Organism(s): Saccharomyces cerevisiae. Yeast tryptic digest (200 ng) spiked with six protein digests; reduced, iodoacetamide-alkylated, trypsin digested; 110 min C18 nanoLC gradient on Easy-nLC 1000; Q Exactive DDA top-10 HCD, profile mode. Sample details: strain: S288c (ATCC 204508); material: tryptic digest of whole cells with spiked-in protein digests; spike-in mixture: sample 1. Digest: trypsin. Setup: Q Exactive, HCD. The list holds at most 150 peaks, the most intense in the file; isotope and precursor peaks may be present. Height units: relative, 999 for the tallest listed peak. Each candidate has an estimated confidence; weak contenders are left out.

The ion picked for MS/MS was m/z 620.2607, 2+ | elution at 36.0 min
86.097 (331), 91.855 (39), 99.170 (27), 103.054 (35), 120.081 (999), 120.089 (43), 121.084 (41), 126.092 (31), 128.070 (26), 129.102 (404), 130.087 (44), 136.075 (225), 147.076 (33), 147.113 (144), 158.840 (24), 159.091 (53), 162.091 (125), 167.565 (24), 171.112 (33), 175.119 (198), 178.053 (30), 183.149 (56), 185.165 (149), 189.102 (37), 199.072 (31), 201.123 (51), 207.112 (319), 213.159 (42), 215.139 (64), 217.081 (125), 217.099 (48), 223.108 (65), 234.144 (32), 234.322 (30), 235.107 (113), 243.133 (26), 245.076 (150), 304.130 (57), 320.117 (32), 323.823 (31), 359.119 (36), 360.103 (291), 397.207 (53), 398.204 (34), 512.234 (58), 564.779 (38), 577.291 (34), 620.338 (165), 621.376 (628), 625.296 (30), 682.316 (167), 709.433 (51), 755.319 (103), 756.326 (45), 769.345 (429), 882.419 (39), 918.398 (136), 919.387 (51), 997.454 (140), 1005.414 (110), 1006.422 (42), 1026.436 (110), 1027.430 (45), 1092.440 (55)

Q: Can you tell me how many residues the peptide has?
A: The peptide is 10 residues long.

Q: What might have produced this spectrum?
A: FSSYNEDYSK
Confidence in the match: very high, 99%

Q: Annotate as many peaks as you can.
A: immonium F = 120.081, y1-H2O = 129.102, a2 = 207.112, immonium Y = 136.075, y1 = 147.113, b2 = 235.107, y8 = 1005.414, y6 = 755.319, y4 = 512.234, b3-H2O = 304.130, y9 = 1092.440, y3 = 397.207, b2-H2O = 217.099, y6+i = 756.326, y1-NH3 = 130.087, y8+i = 1006.422, immonium F+i = 121.084, internal-NED = 359.119, y2 = 234.144